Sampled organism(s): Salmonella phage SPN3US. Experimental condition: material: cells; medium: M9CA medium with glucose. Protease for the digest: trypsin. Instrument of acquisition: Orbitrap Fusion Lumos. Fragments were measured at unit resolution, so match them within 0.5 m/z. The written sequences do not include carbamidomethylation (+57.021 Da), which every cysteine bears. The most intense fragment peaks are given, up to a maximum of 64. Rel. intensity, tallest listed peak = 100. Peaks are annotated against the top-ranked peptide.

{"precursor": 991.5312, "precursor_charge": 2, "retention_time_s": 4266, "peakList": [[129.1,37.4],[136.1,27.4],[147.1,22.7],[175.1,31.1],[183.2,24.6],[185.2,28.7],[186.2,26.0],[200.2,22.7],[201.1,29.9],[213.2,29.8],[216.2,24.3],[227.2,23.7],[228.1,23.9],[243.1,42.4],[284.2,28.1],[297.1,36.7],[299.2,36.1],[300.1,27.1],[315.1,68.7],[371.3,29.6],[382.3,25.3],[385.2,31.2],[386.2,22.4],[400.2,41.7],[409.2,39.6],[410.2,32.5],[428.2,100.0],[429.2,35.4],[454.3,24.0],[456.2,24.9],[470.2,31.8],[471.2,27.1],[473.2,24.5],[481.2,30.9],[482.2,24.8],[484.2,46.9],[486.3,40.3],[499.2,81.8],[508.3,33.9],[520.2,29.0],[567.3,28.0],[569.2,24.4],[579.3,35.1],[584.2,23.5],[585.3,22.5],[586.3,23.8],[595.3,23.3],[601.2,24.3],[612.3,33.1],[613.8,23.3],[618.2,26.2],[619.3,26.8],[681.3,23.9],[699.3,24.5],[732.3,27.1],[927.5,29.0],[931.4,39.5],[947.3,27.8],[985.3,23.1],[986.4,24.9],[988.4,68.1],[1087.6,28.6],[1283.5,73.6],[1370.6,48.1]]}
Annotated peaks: 428.2 is b4, 499.2 is b5, 1283.5 is y13, 315.1 is b3, 988.4 is y10, 1370.6 is y14, 400.2 is a4, 931.4 is y9, 297.1 is b3-H2O, 429.2 is b4 13C, 612.3 is b6, 175.1 is y1, 481.2 is b5-H2O, 201.1 is b2, 1087.6 is y11, 183.2 is b2-H2O, 699.3 is b7, 681.3 is b7-H2O, 595.3 is b6-NH3
Putative IDs:
  EANIAISPVVGPEALTGSTR 0.99
PTMs: none
Elemental formula: C85H144N24O30
Calculated mass: 1981.0480 Da
Mass error: -0.1 ppm
Explained intensity: 40%
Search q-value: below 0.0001